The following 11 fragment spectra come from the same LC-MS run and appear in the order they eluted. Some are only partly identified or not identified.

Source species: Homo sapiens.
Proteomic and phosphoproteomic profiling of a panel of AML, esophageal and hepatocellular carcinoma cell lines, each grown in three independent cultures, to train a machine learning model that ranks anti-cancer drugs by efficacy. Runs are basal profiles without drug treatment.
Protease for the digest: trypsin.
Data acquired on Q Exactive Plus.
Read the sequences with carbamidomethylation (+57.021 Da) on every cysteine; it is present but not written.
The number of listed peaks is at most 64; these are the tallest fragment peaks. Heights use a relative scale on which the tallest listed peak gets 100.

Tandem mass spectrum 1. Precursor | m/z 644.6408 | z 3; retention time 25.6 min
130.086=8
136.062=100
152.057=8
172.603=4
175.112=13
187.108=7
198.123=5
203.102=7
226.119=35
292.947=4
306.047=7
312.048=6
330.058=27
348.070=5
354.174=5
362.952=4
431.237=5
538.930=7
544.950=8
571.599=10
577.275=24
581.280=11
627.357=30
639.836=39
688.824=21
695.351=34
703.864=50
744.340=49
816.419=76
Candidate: TTPQQGASGPGRS(+79.97)PVGQAR
Probability correct: 85%
Alternative assignments: none in contention
Fragment ions: y4 at 431.237; y6 at 627.357; y11++ at 581.280; y14++ at 688.824; y17+++ at 577.275; b2 at 203.102; y14-H3PO4++ at 639.836; y15-H3PO4++ at 703.864; y15-NH3++ at 744.340; y17-H3PO4++ at 816.419; internal-PQ-CO at 198.123; internal-PQ at 226.119; internal-PQQ at 354.174

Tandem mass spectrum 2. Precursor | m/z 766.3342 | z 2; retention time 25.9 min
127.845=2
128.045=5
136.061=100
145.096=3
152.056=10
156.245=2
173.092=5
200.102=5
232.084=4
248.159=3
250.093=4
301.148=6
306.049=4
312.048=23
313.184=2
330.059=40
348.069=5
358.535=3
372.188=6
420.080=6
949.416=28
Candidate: TAQALS(+79.97)SGSGSQETK
Probability correct: 30%
Alternative assignments: TAQALSS(+79.97)GSGSQETK (prob. 20%); TAQALSSGSGS(+79.97)QETK (prob. 20%); TAQALSSGS(+79.97)GSQETK (prob. 15%)
Fragment ions for the first candidate: y2 at 248.159; b2 at 173.092; b3 at 301.148; b4 at 372.188; y10-H3PO4 at 949.416; a2 at 145.096

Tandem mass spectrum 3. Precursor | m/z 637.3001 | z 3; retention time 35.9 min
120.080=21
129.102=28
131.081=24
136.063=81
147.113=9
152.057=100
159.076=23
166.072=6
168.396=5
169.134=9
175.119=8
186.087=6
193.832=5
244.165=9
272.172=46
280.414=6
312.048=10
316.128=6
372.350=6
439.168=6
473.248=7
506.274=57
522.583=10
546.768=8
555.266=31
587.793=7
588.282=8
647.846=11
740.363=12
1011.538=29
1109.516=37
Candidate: SAQGSSSPVPSMVQKS(+79.97)PR
Probability correct: 90%
Alternative assignments: none in contention
Fragment ions: y1 at 175.119; y2 at 272.172; y3 at 439.168; y9 at 1109.516; y9++ at 555.266; b2 at 159.076; y9-H3PO4 at 1011.538; y9-H3PO4++ at 506.274; y12-H3PO4++ at 647.846; a2 at 131.081; internal-QG at 186.087

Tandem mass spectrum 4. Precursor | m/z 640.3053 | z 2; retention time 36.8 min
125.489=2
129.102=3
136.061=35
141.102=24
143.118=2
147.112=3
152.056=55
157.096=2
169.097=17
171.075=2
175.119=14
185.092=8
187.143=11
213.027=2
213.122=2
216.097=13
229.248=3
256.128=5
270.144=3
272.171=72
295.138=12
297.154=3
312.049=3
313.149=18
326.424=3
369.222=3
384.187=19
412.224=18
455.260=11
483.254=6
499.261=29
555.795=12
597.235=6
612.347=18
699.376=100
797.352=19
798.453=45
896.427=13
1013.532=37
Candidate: APSQVSISAS(+79.97)PR
Probability correct: 95%
Alternative assignments: none in contention
Fragment ions: y1 at 175.119; y2 at 272.171; y5 at 597.235; y7 at 797.352; y8 at 896.427; b2 at 169.097; b3 at 256.128; b4 at 384.187; b5 at 483.254; y5-H3PO4 at 499.261; y6-H3PO4 at 612.347; y7-H3PO4 at 699.376; y10-H3PO4 at 1013.532; y11-H3PO4++ at 555.795; a2 at 141.102; a5 at 455.260; internal-PS-CO at 157.096; internal-PS at 185.092; internal-SQ at 216.097; internal-PSQ-H2O at 295.138; internal-PSQ at 313.149

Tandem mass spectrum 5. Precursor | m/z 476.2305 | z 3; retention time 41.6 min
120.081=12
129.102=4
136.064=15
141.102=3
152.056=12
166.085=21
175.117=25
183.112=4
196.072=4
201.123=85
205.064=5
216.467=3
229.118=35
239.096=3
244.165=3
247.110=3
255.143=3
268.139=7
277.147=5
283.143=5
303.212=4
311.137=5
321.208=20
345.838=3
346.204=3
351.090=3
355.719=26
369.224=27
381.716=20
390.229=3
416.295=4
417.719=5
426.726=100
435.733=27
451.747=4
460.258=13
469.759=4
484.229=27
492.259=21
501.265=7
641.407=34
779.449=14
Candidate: DLVM(+15.99)GSS(+79.97)PQLKR
Probability correct: 95%
Alternative assignments: none in contention
Fragment ions: y1 at 175.117; y2 at 303.212; y3 at 416.295; y5 at 641.407; y5++ at 321.208; b2 at 229.118; y6-H3PO4++ at 355.719; y9-H3PO4++ at 501.265; a2 at 201.123

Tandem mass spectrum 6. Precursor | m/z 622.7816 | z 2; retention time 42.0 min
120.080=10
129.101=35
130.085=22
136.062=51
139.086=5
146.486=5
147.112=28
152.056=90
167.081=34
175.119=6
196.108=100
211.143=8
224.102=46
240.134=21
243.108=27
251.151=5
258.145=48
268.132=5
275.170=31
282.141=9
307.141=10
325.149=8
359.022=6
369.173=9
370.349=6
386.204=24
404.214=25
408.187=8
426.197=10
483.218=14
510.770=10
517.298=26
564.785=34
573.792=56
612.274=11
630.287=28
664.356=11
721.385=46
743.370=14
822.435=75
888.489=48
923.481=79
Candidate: GS(+79.97)PTTGFIEQK
Probability correct: 99%
Alternative assignments: none in contention
Fragment ions: y1 at 147.112; y2 at 275.170; y3 at 404.214; y4 at 517.298; y5 at 664.356; y6 at 721.385; y7 at 822.435; y8 at 923.481; y9++ at 510.770; y1-H2O at 129.101; y1-NH3 at 130.085; y2-NH3 at 258.145; y3-H2O at 386.204; b3-H3PO4 at 224.102; b4-H3PO4 at 325.149; b5-H3PO4 at 426.197; b6-H3PO4 at 483.218; b7-H3PO4 at 630.287; b8-H3PO4 at 743.370; prec-H3PO4++ at 573.792; Imm-F at 120.080

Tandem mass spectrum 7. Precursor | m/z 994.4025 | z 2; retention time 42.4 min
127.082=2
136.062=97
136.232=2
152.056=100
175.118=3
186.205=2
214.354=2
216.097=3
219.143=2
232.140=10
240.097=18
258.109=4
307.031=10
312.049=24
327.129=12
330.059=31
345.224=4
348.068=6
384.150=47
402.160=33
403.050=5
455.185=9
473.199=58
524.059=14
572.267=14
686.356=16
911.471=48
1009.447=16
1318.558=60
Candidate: (+42.01)-SQSGAVSCCPGATNGS(+79.97)LGR
Probability correct: 65%
Alternative assignments: (+42.01)-SQSGAVSCCPGAT(+79.97)NGSLGR (prob. 35%)
Fragment ions for the first candidate: y1 at 175.118; y2 at 232.140; y3 at 345.224; y10 at 1009.447; b2 at 258.109; b4 at 402.160; b5 at 473.199; b6 at 572.267; y7-H3PO4 at 686.356; y10-H3PO4 at 911.471; y13-H3PO4 at 1318.558; b2-H2O at 240.097; b3-H2O at 327.129; b4-H2O at 384.150; b5-H2O at 455.185; internal-QS at 216.097

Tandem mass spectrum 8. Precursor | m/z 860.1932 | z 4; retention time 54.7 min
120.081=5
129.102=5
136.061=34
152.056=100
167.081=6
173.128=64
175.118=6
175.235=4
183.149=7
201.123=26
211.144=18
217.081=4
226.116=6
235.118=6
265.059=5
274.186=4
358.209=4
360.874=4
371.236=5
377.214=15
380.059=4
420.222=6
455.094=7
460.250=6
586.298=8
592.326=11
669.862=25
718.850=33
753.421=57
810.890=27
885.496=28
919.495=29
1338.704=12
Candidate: TVPLFPHPPVPSLSTSESKPPPQPS(+79.97)PPTSPVR
Probability correct: 60%
Alternative assignments: none in contention
Fragment ions: y1 at 175.118; y2 at 274.186; y3 at 371.236; y7 at 753.421; y7++ at 377.214; y13++ at 718.850; b2 at 201.123; y9-H3PO4 at 919.495; y9-H3PO4++ at 460.250; y13-H3PO4 at 1338.704; y13-H3PO4++ at 669.862; a2 at 173.128; internal-PL-CO at 183.149; internal-PL at 211.144; internal-SE at 217.081; internal-PQ at 226.116; internal-PH at 235.118; internal-PS(+79.97) at 265.059; internal-PLF at 358.209; internal-PPPQ at 420.222; Imm-F at 120.081

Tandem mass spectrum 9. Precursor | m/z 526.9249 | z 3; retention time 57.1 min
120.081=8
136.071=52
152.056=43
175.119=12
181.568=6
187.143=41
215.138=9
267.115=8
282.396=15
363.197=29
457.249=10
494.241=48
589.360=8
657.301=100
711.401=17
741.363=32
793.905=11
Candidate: AKSLES(+79.97)LIYMSTR
Probability correct: 50%
Alternative assignments: AKS(+79.97)LESLIYMSTR (prob. 40%)
Fragment ions for the first candidate: y1 at 175.119; y3 at 363.197; y4 at 494.241; y5 at 657.301; b7-H3PO4 at 711.401

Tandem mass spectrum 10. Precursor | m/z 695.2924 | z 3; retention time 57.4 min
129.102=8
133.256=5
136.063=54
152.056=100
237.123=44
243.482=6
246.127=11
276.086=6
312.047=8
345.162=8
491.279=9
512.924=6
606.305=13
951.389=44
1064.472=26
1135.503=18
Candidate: TYS(+79.97)MICLAIDDDDKTDK
Probability correct: 45%
Alternative assignments: TY(+79.97)SMICLAIDDDDKTDK (prob. 25%); T(+79.97)YSMICLAIDDDDKTDK (prob. 20%)
Fragment ions for the first candidate: y4 at 491.279; y5 at 606.305; y8 at 951.389; y9 at 1064.472; y10 at 1135.503; y1-H2O at 129.102; a2 at 237.123

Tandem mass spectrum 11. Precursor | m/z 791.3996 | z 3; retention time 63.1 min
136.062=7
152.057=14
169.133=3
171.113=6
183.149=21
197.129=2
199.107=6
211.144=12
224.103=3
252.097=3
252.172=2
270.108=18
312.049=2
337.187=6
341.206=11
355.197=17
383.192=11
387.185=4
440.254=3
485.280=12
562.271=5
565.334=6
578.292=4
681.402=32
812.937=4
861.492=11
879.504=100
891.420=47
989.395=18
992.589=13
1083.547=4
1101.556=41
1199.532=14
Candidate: ASLDSAGGSGSS(+79.97)PILLPTPVVGGPR
Probability correct: 35%
Alternative assignments: ASLDS(+79.97)AGGSGSSPILLPTPVVGGPR (prob. 10%); ASLDSAGGSGS(+79.97)SPILLPTPVVGGPR (prob. 10%); ASLDSAGGS(+79.97)GSSPILLPTPVVGGPR (prob. 5%)
Fragment ions for the first candidate: y5 at 485.280; y7 at 681.402; y7++ at 341.206; y9 at 879.504; y9++ at 440.254; y10 at 992.589; b4 at 387.185; y9-H2O at 861.492; internal-PV-CO at 169.133; internal-PT-CO at 171.113; internal-PI-CO at 183.149; internal-PV at 197.129; internal-PT at 199.107; internal-PI at 211.144